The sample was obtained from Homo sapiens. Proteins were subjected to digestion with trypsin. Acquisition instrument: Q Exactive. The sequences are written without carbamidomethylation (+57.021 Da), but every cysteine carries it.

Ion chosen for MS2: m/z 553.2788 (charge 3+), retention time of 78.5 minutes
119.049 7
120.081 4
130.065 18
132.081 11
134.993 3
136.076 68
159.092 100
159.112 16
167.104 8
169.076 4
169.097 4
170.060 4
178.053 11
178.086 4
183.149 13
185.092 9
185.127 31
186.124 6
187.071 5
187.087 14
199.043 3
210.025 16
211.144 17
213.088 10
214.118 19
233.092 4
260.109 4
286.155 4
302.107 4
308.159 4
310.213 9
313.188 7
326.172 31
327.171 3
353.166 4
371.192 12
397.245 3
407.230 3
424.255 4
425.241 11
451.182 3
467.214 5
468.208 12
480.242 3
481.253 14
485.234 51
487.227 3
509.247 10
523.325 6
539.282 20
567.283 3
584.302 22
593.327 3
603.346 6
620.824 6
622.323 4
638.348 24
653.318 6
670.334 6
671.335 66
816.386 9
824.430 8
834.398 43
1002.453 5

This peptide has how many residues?
Residues: 14.

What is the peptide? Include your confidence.
DPIVNVWYSVNGER[Label:13C(6)15N(4)] 0.99

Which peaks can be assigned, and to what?
159.09,W immonium
136.08,Y immonium
671.34,y6
485.23,y4
834.40,y7
326.17,b3
185.13,y1
638.35,b6
584.30,y5
539.28,b5
214.12,internal-VN
211.14,internal-PI
183.15,internal-PI-CO
468.21,y4-NH3
371.19,y3
425.24,b4
213.09,b2
185.09,a2
816.39,y7-H2O
310.21,internal-PIV
824.43,b7
313.19,internal-VNV
186.12,internal-VN-CO
523.33,internal-PIVNV
653.32,y6-H2O
187.07,internal-GE
308.16,b3-H2O
286.16,internal-VW
424.26,internal-PIVN
407.23,b4-H2O
397.25,a4

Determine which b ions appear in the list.
b2, b3, b4, b5, b6 and b7.

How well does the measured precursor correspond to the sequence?
The calculated value is m/z 553.2785, and the resulting error is +0.6 ppm.

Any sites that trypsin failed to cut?
The peptide contains none.

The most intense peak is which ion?
The annotation at m/z 159.092 is W immonium, which stands for the immonium ion of tryptophan.